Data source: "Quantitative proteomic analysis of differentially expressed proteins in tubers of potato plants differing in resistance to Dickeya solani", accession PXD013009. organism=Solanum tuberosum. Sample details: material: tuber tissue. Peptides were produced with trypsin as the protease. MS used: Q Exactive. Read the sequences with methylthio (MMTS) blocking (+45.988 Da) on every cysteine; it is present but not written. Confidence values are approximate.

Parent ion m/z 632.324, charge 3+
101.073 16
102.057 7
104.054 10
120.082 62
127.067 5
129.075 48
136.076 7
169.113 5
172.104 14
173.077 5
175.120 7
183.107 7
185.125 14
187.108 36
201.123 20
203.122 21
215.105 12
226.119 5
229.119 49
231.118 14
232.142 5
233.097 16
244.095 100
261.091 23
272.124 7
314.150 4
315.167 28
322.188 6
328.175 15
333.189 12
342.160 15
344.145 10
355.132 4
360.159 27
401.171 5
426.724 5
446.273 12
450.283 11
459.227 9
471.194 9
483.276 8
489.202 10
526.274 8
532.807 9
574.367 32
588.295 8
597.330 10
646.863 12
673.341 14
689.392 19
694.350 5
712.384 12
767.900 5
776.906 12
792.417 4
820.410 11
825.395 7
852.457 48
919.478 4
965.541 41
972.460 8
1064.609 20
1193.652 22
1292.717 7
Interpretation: AGDVEMVEVIYDKLTGR
Est. probability: 0.99
Theoretical neutral mass: 1893.9506 Da
Matched intensity: 62%
Cleavages seen: 14 of 16
Measured neutral mass: 1893.950 Da
Order not shown by the fragments: A1-D3
Marked peaks:
101.073 a2
104.054 M immonium
136.076 Y immonium
175.120 y1
201.123 internal-VE-CO
203.122 internal-MV-CO
229.119 internal-VE
231.118 internal-MV
232.142 y2
233.097 internal-EM-CO
244.095 b3
261.091 internal-EM
272.124 internal-GDV
333.189 y3
344.145 internal-DVE
360.159 internal-VEM
446.273 y4
459.227 internal-VEMV
483.276 y8 2+
489.202 internal-EMVE
532.807 y9 2+
574.367 y5
597.330 y10 2+
646.863 y11 2+
689.392 y6
712.384 y12 2+
767.900 y13-H2O 2+
776.906 y13 2+
852.457 y7
965.541 y8
1064.609 y9
1193.652 y10
1292.717 y11